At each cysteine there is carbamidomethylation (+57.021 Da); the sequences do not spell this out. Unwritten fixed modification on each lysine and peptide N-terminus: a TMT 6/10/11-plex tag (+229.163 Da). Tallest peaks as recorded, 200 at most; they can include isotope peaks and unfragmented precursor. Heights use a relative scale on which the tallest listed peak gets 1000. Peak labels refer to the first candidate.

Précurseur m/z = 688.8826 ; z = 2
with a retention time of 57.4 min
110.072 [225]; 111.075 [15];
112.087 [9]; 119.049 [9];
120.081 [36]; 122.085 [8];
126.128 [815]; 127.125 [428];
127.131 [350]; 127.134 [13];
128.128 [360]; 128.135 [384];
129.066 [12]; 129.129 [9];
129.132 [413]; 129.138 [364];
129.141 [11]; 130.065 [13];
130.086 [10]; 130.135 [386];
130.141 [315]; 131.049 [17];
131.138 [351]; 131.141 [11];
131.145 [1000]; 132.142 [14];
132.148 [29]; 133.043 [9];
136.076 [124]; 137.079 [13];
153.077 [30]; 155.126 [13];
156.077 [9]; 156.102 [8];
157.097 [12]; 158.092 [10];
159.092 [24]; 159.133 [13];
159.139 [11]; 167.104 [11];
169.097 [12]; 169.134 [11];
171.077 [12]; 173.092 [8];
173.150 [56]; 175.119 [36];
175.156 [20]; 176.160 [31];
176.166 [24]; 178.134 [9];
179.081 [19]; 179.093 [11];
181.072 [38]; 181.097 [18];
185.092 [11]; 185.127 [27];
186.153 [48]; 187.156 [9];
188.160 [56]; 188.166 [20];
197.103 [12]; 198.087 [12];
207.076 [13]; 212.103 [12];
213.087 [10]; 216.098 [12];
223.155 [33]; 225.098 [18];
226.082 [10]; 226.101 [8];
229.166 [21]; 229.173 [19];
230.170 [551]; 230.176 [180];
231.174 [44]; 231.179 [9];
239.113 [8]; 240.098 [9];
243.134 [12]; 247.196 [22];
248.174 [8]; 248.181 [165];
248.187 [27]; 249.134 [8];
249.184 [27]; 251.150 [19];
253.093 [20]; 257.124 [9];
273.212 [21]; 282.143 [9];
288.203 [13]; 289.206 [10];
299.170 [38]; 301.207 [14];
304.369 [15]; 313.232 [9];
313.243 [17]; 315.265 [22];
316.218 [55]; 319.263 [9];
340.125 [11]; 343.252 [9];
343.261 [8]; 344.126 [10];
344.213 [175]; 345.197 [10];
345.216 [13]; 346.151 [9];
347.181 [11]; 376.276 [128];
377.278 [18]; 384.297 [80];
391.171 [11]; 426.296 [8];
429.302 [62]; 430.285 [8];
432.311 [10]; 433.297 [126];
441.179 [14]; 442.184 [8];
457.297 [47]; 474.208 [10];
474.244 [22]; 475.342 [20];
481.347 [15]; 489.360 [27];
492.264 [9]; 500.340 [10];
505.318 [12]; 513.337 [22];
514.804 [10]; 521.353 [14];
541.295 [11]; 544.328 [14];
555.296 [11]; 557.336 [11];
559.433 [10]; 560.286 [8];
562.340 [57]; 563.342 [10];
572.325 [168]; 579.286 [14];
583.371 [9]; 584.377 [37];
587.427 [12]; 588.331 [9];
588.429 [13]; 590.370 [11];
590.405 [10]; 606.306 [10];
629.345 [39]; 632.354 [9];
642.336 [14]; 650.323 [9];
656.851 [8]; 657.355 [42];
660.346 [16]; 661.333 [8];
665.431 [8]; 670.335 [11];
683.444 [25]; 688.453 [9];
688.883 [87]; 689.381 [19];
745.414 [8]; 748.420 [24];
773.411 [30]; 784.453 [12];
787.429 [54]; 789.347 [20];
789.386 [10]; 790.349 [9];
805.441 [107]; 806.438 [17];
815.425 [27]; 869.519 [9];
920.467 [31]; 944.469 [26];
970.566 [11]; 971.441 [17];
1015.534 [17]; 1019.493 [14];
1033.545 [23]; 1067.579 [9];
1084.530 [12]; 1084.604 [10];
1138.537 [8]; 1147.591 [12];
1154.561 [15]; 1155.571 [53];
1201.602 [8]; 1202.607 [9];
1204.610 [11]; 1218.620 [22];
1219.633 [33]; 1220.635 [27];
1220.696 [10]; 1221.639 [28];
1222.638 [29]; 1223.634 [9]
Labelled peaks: 376.276 -> y1+; 433.297 -> y2+; 562.340 -> y3+; 748.420 -> y4+; 805.441 -> y5+; 920.467 -> y6+; 1033.545 -> y7+; 344.213 -> b1+; 457.297 -> b2+; 572.325 -> b3+; 629.345 -> b4+; 815.425 -> b5+; 944.469 -> b6+; 787.429 -> y5-H2O+; 1015.534 -> y7-H2O+; 555.296 -> b3-NH3+; 316.218 -> a1+; 429.302 -> a2+; 544.328 -> a3+; 688.883 -> precursor++; 159.092 -> imm. W; 230.170 -> whole tag; 126.128 -> reporter ion; 127.125 -> reporter ion; 127.131 -> reporter ion; 127.134 -> reporter ion; 128.128 -> reporter ion; 128.135 -> reporter ion; 129.129 -> reporter ion; 129.132 -> reporter ion; 129.138 -> reporter ion; 129.141 -> reporter ion; 130.135 -> reporter ion; 130.141 -> reporter ion; 131.138 -> reporter ion; 131.141 -> reporter ion; 131.145 -> reporter ion; 132.142 -> reporter ion 13C; 132.148 -> reporter ion 13C; 231.174 -> whole tag 13C; 345.216 -> b1+ 13C; 377.278 -> y1+ 13C; 563.342 -> y3+ 13C; 689.381 -> precursor++ 13C; 806.438 -> y5+ 13C
Peptide call: NIDGWEGK [near certain, 99%]
Mods: only the fixed ones | Explained intensity: 70% | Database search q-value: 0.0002 | Precursor neutral mass: 1375.751 Da

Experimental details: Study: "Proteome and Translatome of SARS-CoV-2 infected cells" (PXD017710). Species sampled: Homo sapiens. Experimental condition: run type: fraction series; material: cells; fraction: 4. Proteolysis: trypsin. Fragment spectra were generated by HCD and measured on Q Exactive HF.